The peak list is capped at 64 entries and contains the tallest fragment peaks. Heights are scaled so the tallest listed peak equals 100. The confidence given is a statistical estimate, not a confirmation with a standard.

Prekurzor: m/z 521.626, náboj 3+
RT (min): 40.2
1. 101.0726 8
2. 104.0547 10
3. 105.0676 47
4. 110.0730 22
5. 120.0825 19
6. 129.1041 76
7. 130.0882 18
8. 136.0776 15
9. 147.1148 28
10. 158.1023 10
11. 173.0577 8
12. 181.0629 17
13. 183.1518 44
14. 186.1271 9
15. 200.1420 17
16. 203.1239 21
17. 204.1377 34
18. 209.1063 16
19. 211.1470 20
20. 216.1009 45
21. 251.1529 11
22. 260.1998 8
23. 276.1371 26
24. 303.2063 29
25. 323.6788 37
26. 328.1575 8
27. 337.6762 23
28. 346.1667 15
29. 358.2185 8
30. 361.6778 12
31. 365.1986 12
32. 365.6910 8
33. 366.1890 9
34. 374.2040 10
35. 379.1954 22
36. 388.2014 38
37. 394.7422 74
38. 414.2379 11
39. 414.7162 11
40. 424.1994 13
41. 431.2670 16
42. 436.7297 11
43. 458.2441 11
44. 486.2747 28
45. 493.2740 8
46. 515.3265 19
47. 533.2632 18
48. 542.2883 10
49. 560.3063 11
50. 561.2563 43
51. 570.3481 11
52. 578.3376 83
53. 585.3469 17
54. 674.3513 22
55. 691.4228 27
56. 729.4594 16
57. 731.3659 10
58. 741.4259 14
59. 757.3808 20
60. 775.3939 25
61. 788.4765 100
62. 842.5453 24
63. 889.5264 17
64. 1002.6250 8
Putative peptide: SQAHHLTPIFQVGK
Est. probability: 0.99
PTMs: none | Chemical formula: C71H111N21O19 | Intensity explained: 73% | Bonds covered: 11 of 13 | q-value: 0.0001 | Protein: Ribosome assembly RNA-binding protein YhbY (yhbY, A0AAW9K685) | Location: 13-26 | Precursor neutral mass: 1561.856 Da
Assignments: immonium Q = 101.0726 | immonium H = 110.0730 | immonium F = 120.0825 | y1-H2O = 129.1041 | y1-NH3 = 130.0882 | y1 = 147.1148 | int PI-CO = 183.1518 | y2-H2O = 186.1271 | y2 = 204.1377 | int AH = 209.1063 | int PI = 211.1470 | b2 = 216.1009 | int HL = 251.1529 | int FQ = 276.1371 | y3 = 303.2063 | b6 2+ = 337.6762 | int AHH = 346.1667 | int PIF = 358.2185 | b7-H2O 2+ = 379.1954 | b7 2+ = 388.2014 | y7 2+ = 394.7422 | y4-NH3 = 414.2379 | b4 = 424.1994 | y4 = 431.2670 | b8 2+ = 436.7297 | int PIFQ = 486.2747 | b9 2+ = 493.2740 | a5 = 533.2632 | b5 = 561.2563 | y5 = 578.3376 | int PIFQV = 585.3469 | b6 = 674.3513 | y6 = 691.4228 | b7-H2O = 757.3808 | b7 = 775.3939 | y7 = 788.4765 | y8 = 889.5264

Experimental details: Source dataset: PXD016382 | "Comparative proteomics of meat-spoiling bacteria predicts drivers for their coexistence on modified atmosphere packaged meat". Conditions of this sample: material: bacterial cells; medium: meat simulation medium; time: exponential growth phase. Proteolytic enzyme: trypsin. The mass spectrometer used was Q Exactive HF-X, with HCD as the fragmentation method.